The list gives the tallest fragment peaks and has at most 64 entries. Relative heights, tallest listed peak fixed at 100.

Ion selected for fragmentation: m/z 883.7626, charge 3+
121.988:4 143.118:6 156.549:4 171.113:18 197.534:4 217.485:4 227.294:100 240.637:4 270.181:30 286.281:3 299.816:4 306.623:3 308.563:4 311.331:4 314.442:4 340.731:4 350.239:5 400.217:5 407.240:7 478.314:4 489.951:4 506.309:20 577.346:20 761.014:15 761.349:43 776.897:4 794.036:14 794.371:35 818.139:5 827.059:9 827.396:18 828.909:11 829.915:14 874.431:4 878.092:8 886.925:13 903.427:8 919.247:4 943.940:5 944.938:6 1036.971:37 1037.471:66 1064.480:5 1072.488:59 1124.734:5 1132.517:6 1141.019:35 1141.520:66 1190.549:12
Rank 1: AVVVHAGEDDLGRGGNQASVENGNAGR 90%
Modifications: none; Monoisotopic mass: 2648.2651 Da; Precursor error: +0.3 ppm; Share of listed intensity explained: 63%; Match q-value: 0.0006; Source protein: Extracellular superoxide dismutase [Cu-Zn] (SOD3, P08294); Order not shown by the fragments: A1-V2, G7-E8, L11-A18, S19-R27
Fragment matches:
121.988 4 unassigned
143.118 6 a2
156.549 4 unassigned
171.113 18 b2
197.534 4 unassigned
217.485 4 unassigned
227.294 100 unassigned
240.637 4 unassigned
270.181 30 b3
286.281 3 unassigned
299.816 4 unassigned
306.623 3 unassigned
308.563 4 unassigned
311.331 4 unassigned
314.442 4 unassigned
340.731 4 unassigned
350.239 5 unassigned
400.217 5 unassigned
407.240 7 internal-VVHA
478.314 4 a5
489.951 4 unassigned
506.309 20 b5
577.346 20 b6
761.014 15 unassigned
761.349 43 unassigned
776.897 4 unassigned
794.036 14 y24^3
794.371 35 y24^3 isotope
818.139 5 unassigned
827.059 9 y25^3
827.396 18 y25^3 isotope
828.909 11 y17^2
829.915 14 unassigned
874.431 4 unassigned
878.092 8 precursor-NH3^3
886.925 13 unassigned
903.427 8 y9
919.247 4 unassigned
943.940 5 y19^2
944.938 6 unassigned
1036.971 37 y21^2
1037.471 66 y21^2 isotope
1064.480 5 unassigned
1072.488 59 y22^2
1124.734 5 unassigned
1132.517 6 unassigned
1141.019 35 y23^2
1141.520 66 y23^2 isotope
1190.549 12 y24^2

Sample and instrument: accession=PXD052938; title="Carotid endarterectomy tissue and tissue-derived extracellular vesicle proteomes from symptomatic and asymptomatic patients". Material from Homo sapiens was analysed. Digest: trypsin. The instrument in this experiment was Orbitrap Exploris 480; ions were fragmented by HCD.